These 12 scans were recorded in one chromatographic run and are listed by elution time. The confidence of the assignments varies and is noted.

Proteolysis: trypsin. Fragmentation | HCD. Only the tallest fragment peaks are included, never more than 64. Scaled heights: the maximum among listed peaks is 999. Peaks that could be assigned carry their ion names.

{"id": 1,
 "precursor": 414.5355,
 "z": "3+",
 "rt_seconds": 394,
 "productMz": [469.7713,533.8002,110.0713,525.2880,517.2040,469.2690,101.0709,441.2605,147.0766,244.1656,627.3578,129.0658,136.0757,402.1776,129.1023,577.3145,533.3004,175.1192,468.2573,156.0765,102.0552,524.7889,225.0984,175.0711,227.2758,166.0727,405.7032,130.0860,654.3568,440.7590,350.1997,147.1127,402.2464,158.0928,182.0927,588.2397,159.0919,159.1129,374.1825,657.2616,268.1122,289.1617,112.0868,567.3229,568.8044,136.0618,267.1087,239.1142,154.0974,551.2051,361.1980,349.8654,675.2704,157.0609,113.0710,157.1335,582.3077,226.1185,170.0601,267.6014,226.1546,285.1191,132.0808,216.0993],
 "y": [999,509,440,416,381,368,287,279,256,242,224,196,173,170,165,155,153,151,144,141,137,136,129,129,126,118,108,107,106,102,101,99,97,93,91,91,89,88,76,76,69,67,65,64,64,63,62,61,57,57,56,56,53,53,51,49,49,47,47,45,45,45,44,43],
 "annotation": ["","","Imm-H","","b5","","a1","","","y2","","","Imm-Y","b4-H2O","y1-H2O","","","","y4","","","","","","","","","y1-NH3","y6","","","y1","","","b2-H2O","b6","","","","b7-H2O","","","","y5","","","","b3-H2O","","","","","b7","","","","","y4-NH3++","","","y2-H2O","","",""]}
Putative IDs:
* QAGYD(-h2o)ASVSHPK [moderate, 75%]
* QAGYDAS(-h2o)VSHPK [very low, 10%]
* anything else [very low, 15%]
The fragments leave the site open.
Measured neutral mass: 1240.585 Da

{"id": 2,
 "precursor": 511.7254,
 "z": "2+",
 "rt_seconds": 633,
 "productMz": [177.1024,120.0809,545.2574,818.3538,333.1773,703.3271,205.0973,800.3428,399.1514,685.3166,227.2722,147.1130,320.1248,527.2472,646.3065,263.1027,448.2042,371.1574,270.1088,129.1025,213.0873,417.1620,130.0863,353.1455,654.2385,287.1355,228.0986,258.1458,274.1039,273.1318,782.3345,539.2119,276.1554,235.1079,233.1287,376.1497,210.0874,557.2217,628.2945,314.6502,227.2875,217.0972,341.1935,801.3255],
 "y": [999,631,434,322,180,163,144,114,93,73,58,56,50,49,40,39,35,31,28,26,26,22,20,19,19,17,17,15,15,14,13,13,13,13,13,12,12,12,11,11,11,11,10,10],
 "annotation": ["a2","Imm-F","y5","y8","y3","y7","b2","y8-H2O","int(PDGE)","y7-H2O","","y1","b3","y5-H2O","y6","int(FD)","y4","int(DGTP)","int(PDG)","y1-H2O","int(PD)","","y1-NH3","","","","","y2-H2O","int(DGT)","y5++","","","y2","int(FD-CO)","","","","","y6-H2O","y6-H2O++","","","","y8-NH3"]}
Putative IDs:
* GFDGTPDGEK [very high, 99%]
Monoisotopic mass: 1021.4353 Da
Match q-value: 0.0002
Measured neutral mass: 1021.436 Da

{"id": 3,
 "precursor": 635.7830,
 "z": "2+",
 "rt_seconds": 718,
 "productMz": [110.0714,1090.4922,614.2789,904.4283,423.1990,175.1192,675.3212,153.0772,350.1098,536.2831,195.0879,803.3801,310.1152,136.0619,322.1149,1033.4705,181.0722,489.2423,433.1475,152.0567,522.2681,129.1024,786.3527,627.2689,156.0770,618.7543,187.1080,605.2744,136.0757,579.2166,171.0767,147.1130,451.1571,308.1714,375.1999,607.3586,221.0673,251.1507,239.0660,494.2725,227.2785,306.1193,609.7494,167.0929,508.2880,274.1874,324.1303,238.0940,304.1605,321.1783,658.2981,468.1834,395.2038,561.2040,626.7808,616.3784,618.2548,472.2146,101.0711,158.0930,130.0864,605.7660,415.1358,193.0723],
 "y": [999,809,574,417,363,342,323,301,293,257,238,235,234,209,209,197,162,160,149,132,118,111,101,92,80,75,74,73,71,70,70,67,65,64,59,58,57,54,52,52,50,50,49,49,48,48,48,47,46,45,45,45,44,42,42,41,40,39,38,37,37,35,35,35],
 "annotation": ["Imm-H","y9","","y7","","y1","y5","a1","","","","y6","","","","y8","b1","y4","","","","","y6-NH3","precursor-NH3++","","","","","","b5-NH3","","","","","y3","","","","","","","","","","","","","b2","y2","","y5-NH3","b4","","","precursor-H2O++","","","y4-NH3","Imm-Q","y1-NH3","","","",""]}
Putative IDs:
* (carb)-HGETQWNAER [high, 90%]
Monoisotopic mass: 1269.5487 Da
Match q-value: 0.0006
Measured neutral mass: 1269.551 Da

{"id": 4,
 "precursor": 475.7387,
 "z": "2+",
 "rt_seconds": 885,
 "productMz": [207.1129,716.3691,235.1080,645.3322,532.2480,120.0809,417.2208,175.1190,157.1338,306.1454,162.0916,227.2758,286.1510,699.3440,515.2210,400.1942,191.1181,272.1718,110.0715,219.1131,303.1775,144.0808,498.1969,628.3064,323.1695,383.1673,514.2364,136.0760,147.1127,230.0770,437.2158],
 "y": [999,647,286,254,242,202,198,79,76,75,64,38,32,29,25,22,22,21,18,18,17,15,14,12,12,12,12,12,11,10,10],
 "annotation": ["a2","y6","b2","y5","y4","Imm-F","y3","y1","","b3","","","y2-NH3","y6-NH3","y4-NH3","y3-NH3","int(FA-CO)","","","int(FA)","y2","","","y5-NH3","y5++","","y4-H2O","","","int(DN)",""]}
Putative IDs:
* SFAIDNQR [very high, 99%]
Monoisotopic mass: 949.4617 Da
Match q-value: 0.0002
Measured neutral mass: 949.463 Da

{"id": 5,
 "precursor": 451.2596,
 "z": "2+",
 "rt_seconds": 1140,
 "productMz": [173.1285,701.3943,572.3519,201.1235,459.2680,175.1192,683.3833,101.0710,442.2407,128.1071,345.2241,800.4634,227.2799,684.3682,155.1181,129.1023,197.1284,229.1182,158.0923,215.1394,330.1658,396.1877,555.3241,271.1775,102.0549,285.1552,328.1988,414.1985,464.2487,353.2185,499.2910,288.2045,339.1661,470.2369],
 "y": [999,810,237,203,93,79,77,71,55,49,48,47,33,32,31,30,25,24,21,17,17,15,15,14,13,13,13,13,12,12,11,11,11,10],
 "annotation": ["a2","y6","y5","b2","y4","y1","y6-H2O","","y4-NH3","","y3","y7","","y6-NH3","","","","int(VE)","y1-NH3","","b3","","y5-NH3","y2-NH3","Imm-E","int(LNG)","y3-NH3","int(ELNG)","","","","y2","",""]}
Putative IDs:
* TVELNGIR [very high, 99%]
Monoisotopic mass: 900.5029 Da
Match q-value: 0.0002
Measured neutral mass: 900.505 Da

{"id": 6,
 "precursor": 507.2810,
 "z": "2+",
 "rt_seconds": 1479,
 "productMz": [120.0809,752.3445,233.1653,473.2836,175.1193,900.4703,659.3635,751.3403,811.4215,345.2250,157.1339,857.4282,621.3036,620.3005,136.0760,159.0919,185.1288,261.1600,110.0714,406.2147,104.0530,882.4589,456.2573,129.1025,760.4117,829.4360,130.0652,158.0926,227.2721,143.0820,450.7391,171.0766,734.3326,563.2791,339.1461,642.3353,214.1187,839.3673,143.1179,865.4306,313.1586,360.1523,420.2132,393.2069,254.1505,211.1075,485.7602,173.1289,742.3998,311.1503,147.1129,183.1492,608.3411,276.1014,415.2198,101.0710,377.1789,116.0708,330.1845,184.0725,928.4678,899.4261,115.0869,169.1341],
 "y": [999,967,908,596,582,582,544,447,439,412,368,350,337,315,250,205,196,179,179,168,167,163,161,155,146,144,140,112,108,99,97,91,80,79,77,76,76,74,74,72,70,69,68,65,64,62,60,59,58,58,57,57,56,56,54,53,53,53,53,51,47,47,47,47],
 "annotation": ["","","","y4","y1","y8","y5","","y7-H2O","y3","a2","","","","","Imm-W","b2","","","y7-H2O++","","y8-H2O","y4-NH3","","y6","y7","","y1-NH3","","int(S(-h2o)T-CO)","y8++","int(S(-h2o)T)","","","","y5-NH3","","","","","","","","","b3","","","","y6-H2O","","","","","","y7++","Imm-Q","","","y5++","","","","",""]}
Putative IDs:
* LAS(-h2o)TWQGIR [moderate, 70%]
* LAST(-h2o)WQGIR [very low, 15%]
The fragments leave the site open.
Measured neutral mass: 1012.547 Da

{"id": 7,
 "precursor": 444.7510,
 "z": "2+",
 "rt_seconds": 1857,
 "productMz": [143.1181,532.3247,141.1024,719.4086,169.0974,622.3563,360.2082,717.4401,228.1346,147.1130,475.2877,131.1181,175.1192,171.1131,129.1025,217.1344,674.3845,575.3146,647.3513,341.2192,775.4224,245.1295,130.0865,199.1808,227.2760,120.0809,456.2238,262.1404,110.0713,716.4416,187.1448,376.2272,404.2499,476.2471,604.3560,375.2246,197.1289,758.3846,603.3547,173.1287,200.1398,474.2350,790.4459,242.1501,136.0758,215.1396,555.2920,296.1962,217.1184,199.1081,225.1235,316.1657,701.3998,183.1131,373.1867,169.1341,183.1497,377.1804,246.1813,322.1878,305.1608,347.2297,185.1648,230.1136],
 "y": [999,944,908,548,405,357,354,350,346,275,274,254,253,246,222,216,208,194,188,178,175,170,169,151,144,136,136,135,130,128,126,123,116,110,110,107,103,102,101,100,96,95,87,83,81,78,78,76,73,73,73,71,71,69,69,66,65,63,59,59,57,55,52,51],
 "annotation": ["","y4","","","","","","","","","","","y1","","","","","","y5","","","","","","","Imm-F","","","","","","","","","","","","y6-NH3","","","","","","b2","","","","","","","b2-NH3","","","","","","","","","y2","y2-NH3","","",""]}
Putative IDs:
* LQDPIFR [very high, 98%]
Monoisotopic mass: 887.4865 Da
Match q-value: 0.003
Measured neutral mass: 887.487 Da

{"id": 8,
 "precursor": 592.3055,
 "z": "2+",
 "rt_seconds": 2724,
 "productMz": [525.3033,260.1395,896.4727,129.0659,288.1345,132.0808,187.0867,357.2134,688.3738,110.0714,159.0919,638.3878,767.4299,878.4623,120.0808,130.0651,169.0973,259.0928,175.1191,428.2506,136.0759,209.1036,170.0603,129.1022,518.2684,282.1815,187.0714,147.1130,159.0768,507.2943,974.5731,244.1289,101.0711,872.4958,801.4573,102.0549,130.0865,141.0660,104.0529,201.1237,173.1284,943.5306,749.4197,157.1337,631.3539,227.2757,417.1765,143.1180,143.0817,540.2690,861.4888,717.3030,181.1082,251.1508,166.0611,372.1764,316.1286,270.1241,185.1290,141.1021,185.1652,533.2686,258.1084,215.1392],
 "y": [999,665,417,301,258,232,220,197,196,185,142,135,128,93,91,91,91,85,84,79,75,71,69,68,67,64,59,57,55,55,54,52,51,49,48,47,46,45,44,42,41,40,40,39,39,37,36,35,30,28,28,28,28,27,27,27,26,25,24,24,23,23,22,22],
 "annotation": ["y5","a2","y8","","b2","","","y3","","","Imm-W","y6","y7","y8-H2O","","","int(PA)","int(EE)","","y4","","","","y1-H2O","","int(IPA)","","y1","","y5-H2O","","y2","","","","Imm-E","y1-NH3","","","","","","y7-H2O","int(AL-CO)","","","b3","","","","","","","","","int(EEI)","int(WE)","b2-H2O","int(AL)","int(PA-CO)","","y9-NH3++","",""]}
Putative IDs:
* TWEEIPALD(-h2o)K [high, 90%]
Monoisotopic mass: 1182.5921 Da
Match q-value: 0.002
Measured neutral mass: 1182.596 Da

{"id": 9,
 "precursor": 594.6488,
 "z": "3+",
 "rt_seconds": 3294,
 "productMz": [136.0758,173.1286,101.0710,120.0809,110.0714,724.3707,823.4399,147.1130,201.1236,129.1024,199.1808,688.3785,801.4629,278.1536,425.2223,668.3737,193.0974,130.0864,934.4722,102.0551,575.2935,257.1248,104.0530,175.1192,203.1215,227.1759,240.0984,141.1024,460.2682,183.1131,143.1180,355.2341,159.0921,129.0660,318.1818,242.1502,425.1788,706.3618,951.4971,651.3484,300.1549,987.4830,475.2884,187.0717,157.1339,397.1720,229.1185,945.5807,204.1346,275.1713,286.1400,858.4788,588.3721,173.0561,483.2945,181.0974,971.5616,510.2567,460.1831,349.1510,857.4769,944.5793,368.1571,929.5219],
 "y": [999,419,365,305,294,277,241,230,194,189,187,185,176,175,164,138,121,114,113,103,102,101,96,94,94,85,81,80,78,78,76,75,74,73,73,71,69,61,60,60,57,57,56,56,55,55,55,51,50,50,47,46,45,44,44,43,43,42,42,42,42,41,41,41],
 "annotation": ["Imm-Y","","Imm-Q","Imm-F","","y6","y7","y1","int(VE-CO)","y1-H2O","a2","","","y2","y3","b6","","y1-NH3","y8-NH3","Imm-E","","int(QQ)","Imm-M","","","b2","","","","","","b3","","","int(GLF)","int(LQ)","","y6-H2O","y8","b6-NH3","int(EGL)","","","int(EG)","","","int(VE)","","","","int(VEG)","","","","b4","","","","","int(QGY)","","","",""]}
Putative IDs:
* LLQQQGYQVEGLFMK [very high, 99%]
Monoisotopic mass: 1780.9182 Da
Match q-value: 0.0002
Measured neutral mass: 1780.925 Da

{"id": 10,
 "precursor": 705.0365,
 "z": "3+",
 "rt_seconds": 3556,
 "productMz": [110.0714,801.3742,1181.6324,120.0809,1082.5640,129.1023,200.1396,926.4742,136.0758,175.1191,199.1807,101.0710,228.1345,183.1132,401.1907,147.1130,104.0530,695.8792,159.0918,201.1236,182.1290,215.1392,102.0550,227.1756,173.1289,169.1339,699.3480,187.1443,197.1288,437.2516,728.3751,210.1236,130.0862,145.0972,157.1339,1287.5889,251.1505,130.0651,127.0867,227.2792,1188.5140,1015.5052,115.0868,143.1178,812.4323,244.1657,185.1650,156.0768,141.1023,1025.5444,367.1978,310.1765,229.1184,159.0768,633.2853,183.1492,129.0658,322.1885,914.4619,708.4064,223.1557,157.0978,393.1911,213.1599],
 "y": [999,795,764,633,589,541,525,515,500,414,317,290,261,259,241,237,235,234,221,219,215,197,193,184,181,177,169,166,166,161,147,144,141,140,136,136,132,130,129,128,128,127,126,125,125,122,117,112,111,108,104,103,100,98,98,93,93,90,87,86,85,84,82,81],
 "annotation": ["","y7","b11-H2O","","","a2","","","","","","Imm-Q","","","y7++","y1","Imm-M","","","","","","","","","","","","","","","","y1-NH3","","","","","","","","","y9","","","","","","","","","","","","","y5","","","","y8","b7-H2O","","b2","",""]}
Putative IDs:
* VGNQLLTMQITLPADDQQK [high, 90%]
Monoisotopic mass: 2112.0885 Da
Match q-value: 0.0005
Measured neutral mass: 2112.088 Da

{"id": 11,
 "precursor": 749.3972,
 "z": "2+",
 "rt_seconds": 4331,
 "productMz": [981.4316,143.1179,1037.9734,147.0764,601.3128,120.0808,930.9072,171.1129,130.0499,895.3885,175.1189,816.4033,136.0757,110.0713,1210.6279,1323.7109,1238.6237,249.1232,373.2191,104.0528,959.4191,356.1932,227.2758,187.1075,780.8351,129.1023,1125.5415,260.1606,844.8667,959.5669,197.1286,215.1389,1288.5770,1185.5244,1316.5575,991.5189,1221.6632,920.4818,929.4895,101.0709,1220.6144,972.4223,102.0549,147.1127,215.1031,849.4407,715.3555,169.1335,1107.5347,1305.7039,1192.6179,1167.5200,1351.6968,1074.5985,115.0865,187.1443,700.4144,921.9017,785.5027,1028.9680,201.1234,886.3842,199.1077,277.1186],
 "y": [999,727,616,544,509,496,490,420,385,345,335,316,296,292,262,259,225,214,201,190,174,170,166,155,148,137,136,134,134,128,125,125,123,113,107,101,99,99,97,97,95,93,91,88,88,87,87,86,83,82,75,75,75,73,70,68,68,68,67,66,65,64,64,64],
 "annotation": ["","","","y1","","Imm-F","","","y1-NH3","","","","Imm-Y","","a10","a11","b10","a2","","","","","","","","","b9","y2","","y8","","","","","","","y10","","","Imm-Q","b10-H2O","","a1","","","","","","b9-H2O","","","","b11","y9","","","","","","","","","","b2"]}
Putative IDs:
* EFFDLRPYGLIQ [high, 90%]
Monoisotopic mass: 1496.7664 Da
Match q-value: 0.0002
Measured neutral mass: 1496.780 Da

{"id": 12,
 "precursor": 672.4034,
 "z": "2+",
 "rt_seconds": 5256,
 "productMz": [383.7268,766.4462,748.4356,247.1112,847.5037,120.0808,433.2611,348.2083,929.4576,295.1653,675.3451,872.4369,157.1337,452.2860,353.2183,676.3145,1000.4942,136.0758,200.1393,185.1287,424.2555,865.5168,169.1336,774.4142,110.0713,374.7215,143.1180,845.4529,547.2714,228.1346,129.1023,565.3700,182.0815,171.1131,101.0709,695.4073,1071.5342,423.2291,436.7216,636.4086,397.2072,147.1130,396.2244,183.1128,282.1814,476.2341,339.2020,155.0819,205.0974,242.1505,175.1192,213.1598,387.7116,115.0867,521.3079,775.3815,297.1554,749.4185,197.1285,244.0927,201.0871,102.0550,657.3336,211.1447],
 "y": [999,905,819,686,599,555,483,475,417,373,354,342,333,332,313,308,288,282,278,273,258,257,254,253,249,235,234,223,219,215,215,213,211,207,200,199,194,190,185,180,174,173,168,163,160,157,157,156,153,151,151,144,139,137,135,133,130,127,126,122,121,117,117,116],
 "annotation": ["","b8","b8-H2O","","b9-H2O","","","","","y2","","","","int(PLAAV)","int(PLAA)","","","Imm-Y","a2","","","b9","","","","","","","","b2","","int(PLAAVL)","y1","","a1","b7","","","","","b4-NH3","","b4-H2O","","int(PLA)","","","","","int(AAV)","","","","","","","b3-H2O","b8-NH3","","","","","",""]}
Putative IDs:
* QVSVPLAAVLAIY [very high, 99%]
Monoisotopic mass: 1342.7860 Da
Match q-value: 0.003
Measured neutral mass: 1342.792 Da